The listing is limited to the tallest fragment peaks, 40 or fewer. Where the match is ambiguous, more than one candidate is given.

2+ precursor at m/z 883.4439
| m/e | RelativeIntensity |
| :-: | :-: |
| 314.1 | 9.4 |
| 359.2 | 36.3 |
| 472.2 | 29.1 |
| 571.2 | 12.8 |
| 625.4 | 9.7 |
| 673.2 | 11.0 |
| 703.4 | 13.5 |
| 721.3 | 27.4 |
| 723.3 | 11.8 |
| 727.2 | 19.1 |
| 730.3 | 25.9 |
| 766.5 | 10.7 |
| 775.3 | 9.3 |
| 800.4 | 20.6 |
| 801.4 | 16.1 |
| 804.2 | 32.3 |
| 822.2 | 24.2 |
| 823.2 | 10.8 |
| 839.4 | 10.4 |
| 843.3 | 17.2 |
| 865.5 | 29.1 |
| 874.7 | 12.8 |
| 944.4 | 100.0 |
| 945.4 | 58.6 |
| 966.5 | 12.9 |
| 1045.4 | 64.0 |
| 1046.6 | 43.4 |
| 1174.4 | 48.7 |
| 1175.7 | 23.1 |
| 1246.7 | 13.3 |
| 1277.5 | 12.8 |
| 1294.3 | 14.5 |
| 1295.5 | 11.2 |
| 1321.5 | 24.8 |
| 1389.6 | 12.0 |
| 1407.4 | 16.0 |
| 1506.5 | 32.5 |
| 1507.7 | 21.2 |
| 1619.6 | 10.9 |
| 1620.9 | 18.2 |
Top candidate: VVDMM[+15.9949]ETGSNDVLVIK
ID confidence: probable
Alternatives: VVDM[+15.9949]METGSNDVLVIK, outside chance
Same sequence; the site is what is uncertain.
PTMs: oxidation on M5; Molecular formula: C74H128N18O27S2; Mass error: +5.4 ppm; Explained intensity: 68%; Backbone bonds with an ion: 11 of 15; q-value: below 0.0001; Protein match: Ribosome maturation factor RimM (rimM, P0A7X8); Residues: 127-142; Taxon: Escherichia coli; Precursor neutral mass: 1764.873 Da
Identified fragments for the leading candidate:
359.2  y3
472.2  y4
571.2  y5
800.4  y7
944.4  y9
1045.4  y10
1174.4  y11
1321.5  y12
727.2  y13++
314.1  b3
721.3  b6
822.2  b7
1294.3  b12
1407.4  b13
1506.5  b14
1619.6  b15
775.3  y14-H2O++
804.2  b7-H2O
823.2  b7 M+1
945.4  y9 M+1
1295.5  b12 M+1
1507.7  b14 M+1

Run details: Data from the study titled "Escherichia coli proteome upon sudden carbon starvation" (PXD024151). Origin (species): Escherichia coli. The proteins underwent trypsin digestion. MS/MS on LTQ Orbitrap Elite, fragmentation by CID. The fragment scans are low resolution (about ±0.5 m/z).